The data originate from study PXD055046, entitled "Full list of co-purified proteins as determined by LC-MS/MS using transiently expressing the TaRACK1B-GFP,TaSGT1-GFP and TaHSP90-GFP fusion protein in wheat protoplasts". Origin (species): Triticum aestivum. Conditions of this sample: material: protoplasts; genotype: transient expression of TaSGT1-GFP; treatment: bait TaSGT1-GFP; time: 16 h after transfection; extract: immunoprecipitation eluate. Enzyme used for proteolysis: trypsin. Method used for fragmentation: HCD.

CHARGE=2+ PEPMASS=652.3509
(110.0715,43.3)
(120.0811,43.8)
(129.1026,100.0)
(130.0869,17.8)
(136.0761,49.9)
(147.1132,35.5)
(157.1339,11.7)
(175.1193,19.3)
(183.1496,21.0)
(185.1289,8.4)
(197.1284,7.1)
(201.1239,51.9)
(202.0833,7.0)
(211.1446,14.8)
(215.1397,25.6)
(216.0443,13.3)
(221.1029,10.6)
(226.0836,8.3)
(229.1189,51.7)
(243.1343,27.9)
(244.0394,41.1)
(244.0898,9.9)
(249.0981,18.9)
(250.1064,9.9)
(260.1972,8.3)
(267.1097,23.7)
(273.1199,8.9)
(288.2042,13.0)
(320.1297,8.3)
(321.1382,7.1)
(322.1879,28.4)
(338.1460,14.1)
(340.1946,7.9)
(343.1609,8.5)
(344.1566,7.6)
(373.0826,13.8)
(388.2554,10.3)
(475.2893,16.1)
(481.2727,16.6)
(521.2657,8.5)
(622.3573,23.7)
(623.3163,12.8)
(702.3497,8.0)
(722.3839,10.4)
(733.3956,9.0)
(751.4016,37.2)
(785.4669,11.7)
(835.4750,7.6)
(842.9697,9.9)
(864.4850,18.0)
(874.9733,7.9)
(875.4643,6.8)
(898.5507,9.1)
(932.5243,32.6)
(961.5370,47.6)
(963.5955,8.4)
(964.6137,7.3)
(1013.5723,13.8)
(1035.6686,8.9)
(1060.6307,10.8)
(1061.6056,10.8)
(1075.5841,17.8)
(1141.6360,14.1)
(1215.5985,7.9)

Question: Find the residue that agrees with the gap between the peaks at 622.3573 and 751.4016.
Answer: The spacing comes out at 129.0443. That corresponds to glutamate (E), residue mass 129.0426.

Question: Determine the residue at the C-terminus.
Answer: It is lysine (K).

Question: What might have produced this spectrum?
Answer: VENPLEFSGALK - 99%

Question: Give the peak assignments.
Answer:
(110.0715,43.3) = n/a
(120.0811,43.8) = Imm-F
(129.1026,100.0) = y1-H2O
(130.0869,17.8) = y1-NH3
(136.0761,49.9) = n/a
(147.1132,35.5) = y1
(157.1339,11.7) = n/a
(175.1193,19.3) = n/a
(183.1496,21.0) = n/a
(185.1289,8.4) = n/a
(197.1284,7.1) = n/a
(201.1239,51.9) = a2
(202.0833,7.0) = n/a
(211.1446,14.8) = n/a
(215.1397,25.6) = n/a
(216.0443,13.3) = n/a
(221.1029,10.6) = n/a
(226.0836,8.3) = n/a
(229.1189,51.7) = b2
(243.1343,27.9) = n/a
(244.0394,41.1) = n/a
(244.0898,9.9) = n/a
(249.0981,18.9) = n/a
(250.1064,9.9) = n/a
(260.1972,8.3) = y2
(267.1097,23.7) = n/a
(273.1199,8.9) = n/a
(288.2042,13.0) = n/a
(320.1297,8.3) = n/a
(321.1382,7.1) = n/a
(322.1879,28.4) = n/a
(338.1460,14.1) = n/a
(340.1946,7.9) = n/a
(343.1609,8.5) = b3
(344.1566,7.6) = n/a
(373.0826,13.8) = n/a
(388.2554,10.3) = y4
(475.2893,16.1) = y5
(481.2727,16.6) = y9++
(521.2657,8.5) = n/a
(622.3573,23.7) = y6
(623.3163,12.8) = n/a
(702.3497,8.0) = n/a
(722.3839,10.4) = n/a
(733.3956,9.0) = y7-H2O
(751.4016,37.2) = y7
(785.4669,11.7) = n/a
(835.4750,7.6) = n/a
(842.9697,9.9) = n/a
(864.4850,18.0) = y8
(874.9733,7.9) = n/a
(875.4643,6.8) = n/a
(898.5507,9.1) = n/a
(932.5243,32.6) = n/a
(961.5370,47.6) = y9
(963.5955,8.4) = n/a
(964.6137,7.3) = n/a
(1013.5723,13.8) = n/a
(1035.6686,8.9) = n/a
(1060.6307,10.8) = n/a
(1061.6056,10.8) = n/a
(1075.5841,17.8) = y10
(1141.6360,14.1) = n/a
(1215.5985,7.9) = n/a
Probable co-eluting peptide: LEIASNALQDLSLRPQGK, 3+, precursor 651.70. Ions: b2 243.13, y7 785.47, y8 898.55, y9 1013.57, y10 1141.64